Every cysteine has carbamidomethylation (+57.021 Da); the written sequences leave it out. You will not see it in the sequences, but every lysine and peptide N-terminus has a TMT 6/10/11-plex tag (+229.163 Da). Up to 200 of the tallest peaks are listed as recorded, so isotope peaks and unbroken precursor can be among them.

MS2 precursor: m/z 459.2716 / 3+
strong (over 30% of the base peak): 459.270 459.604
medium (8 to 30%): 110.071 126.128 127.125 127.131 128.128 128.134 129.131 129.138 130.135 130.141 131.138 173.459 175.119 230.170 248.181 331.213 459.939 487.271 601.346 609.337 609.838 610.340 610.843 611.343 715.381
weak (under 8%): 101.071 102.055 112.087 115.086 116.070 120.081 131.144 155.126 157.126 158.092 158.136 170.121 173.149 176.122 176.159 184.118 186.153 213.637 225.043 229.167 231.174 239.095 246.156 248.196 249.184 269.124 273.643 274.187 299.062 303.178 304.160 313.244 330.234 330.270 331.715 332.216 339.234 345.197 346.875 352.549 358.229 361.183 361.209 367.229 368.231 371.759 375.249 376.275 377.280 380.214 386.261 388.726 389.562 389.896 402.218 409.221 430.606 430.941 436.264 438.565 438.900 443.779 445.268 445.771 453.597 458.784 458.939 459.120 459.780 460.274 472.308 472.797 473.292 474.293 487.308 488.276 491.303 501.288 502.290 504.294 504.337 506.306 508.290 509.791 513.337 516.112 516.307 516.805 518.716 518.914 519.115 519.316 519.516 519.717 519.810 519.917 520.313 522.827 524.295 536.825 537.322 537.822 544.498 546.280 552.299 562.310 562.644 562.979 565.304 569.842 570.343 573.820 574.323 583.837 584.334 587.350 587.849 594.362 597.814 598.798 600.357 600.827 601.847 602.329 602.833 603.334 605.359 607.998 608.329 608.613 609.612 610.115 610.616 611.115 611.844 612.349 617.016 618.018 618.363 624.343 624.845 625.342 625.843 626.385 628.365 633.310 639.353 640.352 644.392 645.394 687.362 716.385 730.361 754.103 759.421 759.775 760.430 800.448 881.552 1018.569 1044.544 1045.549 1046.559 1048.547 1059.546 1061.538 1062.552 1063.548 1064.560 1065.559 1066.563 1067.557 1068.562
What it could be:
1. QELDKER - 0.99
PTMs: only the fixed ones
Formula: C53[13C]8H104N14[15N]2O19
Monoisotopic mass: 1374.7873 Da
Bond coverage: 6 of 6
Neutral mass: 1374.793 Da
Ions assigned: 459.27 [parent^3]; 459.60 [parent^3 M+1]; 459.94 [parent^3 M+2]; 230.17 [tag ion]; 129.14 [tag reporter]; 127.13 [tag reporter]; 175.12 [y1]; 128.13 [tag reporter]; 128.13 [tag reporter]; 127.13 [tag reporter]; 131.14 [tag reporter]; 130.14 [tag reporter]; 331.21 [y3^2]; 129.13 [tag reporter]; 126.13 [tag reporter]; 130.14 [tag reporter]; 715.38 [b4]; 601.35 [b6^2]; 487.27 [b2]; 460.27 [parent^3 M+3]; 601.85 [b6^2 M+1]; 536.83 [b5^2]; 445.27 [y5^2]; 358.23 [b1]; 716.39 [b4 M+1]; 331.72 [y3^2 M+1]; 537.32 [b5^2 M+1]; 158.09 [y1-NH3]; 759.42 [y4-NH3]; 445.77 [y5^2 M+1]; 488.28 [b2 M+1]; 112.09 [immonium R-NH3]; 644.39 [y3-NH3]; 537.82 [b5^2 M+2]; 509.79 [y6^2]; 102.06 [immonium E]; 176.12 [y1 M+1]; 231.17 [tag ion M+1]; 101.07 [immonium Q]; 600.36 [b3]; 380.21 [y4-NH3^2]; 330.23 [a1]; 332.22 [y3^2 M+2]; 453.60 [parent-NH3^3]; 131.14 [tag reporter]; 304.16 [y2]; 436.26 [y5-H2O^2]; 1018.57 [y6]; 645.39 [y3-NH3 M+1]; 388.73 [y4^2]; 760.43 [y4-NH3 M+1]

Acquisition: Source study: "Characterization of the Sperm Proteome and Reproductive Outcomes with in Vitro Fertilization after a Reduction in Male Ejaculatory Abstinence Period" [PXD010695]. The sample comes from Homo sapiens. Experimental condition: material: sperm from semen; clinical group: normal. The peptides come from proteins digested with trypsin. Setup: Orbitrap Fusion, HCD.